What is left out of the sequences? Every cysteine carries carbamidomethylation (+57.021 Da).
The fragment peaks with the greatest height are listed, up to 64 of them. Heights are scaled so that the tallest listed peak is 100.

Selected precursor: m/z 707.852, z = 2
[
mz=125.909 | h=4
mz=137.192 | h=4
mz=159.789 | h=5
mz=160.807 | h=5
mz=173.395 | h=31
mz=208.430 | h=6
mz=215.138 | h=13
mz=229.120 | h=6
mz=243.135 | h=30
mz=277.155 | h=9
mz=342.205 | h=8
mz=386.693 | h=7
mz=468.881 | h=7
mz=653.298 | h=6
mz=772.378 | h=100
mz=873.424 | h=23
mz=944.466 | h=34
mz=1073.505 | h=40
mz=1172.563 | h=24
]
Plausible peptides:
1) LEVEATPGWQER: 0.90
Modifications: none
Elemental formula: C62H95N17O21
Calculated monoisotopic mass: 1413.6888 Da
Organism: Ferrimicrobium acidiphilum
Neutral mass: 1413.689 Da
Order taken from the database: L1-E2, P7-R12
Identified fragments:
[
mz=125.909 | h=4 | assignment=none
mz=137.192 | h=4 | assignment=none
mz=159.789 | h=5 | assignment=none
mz=160.807 | h=5 | assignment=none
mz=173.395 | h=31 | assignment=none
mz=208.430 | h=6 | assignment=none
mz=215.138 | h=13 | assignment=a2
mz=229.120 | h=6 | assignment=int EV
mz=243.135 | h=30 | assignment=b2
mz=277.155 | h=9 | assignment=none
mz=342.205 | h=8 | assignment=b3
mz=386.693 | h=7 | assignment=y6^2+
mz=468.881 | h=7 | assignment=none
mz=653.298 | h=6 | assignment=none
mz=772.378 | h=100 | assignment=y6
mz=873.424 | h=23 | assignment=y7
mz=944.466 | h=34 | assignment=y8
mz=1073.505 | h=40 | assignment=y9
mz=1172.563 | h=24 | assignment=y10
]

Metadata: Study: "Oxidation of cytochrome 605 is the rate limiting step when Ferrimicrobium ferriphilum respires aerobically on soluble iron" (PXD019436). This sample is of Ferrimicrobium acidiphilum DSM 19497 origin. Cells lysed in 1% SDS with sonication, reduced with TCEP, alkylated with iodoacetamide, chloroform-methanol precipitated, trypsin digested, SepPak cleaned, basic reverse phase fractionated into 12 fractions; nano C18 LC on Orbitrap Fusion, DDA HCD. Sample conditions: run type: fraction series; strain: DSM 19497; material: cells; fraction: basic reverse phase fraction 05. Digested with trypsin. Instrument used: Orbitrap Fusion. Fragmentation used: HCD.